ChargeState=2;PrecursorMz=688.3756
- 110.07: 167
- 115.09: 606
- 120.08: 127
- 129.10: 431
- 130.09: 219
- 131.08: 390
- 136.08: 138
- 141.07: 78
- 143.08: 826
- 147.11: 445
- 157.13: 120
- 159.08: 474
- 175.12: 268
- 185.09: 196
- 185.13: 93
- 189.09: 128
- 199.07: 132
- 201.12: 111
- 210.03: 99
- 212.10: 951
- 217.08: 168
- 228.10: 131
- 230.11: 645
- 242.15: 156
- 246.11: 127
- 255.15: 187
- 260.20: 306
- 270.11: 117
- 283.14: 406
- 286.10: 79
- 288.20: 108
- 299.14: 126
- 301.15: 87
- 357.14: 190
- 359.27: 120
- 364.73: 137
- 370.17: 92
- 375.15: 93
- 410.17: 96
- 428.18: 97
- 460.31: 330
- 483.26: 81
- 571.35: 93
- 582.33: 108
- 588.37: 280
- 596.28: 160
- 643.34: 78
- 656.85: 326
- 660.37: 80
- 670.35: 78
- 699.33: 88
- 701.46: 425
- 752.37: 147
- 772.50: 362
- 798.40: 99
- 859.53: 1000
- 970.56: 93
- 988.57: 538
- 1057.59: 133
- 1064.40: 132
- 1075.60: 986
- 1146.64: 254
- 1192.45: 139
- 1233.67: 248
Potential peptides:
  AASASESALQTVIK (prob. 0.99)
Theoretical neutral mass: 1374.7355 Da
Mass error: +0.9 ppm
Explained intensity: 77%
Cleavages seen: 12 of 13
Protein match: Laminin subunit alpha-3 (LAMA3, Q16787)
Residues: 2196-2209
Neutral mass: 1374.737 Da
Explained peaks:
- 110.07: 167 ?
- 115.09: 606 a(2)
- 120.08: 127 ?
- 129.10: 431 y(1)-H2O
- 130.09: 219 y(1)-NH3
- 131.08: 390 internal-AS-CO
- 136.08: 138 ?
- 141.07: 78 internal-AS-H2O
- 143.08: 826 b(2)
- 147.11: 445 y(1)
- 157.13: 120 internal-AL-CO
- 159.08: 474 internal-AS
- 175.12: 268 ?
- 185.09: 196 ?
- 185.13: 93 internal-AL
- 189.09: 128 internal-SE-CO
- 199.07: 132 internal-SE-H2O
- 201.12: 111 internal-TV
- 210.03: 99 ?
- 212.10: 951 b(3)-H2O
- 217.08: 168 internal-SE
- 228.10: 131 internal-SAS-H2O
- 230.11: 645 b(3)
- 242.15: 156 internal-LQ
- 246.11: 127 internal-SAS
- 255.15: 187 ?
- 260.20: 306 y(2)
- 270.11: 117 ?
- 283.14: 406 b(4)-H2O
- 286.10: 79 ?
- 288.20: 108 ?
- 299.14: 126 ?
- 301.15: 87 b(4)
- 357.14: 190 ?
- 359.27: 120 y(3)
- 364.73: 137 ?
- 370.17: 92 b(5)-H2O
- 375.15: 93 internal-SASE
- 410.17: 96 ?
- 428.18: 97 ?
- 460.31: 330 y(4)
- 483.26: 81 ?
- 571.35: 93 y(5)-NH3
- 582.33: 108 ?
- 588.37: 280 y(5)
- 596.28: 160 ?
- 643.34: 78 ?
- 656.85: 326 ?
- 660.37: 80 ?
- 670.35: 78 ?
- 699.33: 88 ?
- 701.46: 425 y(6)
- 752.37: 147 ?
- 772.50: 362 y(7)
- 798.40: 99 ?
- 859.53: 1000 y(8)
- 970.56: 93 y(9)-H2O
- 988.57: 538 y(9)
- 1057.59: 133 y(10)-H2O
- 1064.40: 132 ?
- 1075.60: 986 y(10)
- 1146.64: 254 y(11)
- 1192.45: 139 ?
- 1233.67: 248 y(12)

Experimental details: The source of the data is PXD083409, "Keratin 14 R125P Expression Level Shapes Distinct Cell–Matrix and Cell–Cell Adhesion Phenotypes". The origin of the sample is Homo sapiens. The study asks how the expression level of the dominant keratin 14 R125P mutation, which causes epidermolysis bullosa simplex, reshapes the adhesome and matrisome. Integrin adhesion complexes were isolated from isogenic human keratinocyte lines expressing defined ratios of wild-type and mutant K14 and quantified by label-free spectral-count proteomics. Cleaved with trypsin. The mass spectrometer was Q Exactive HF.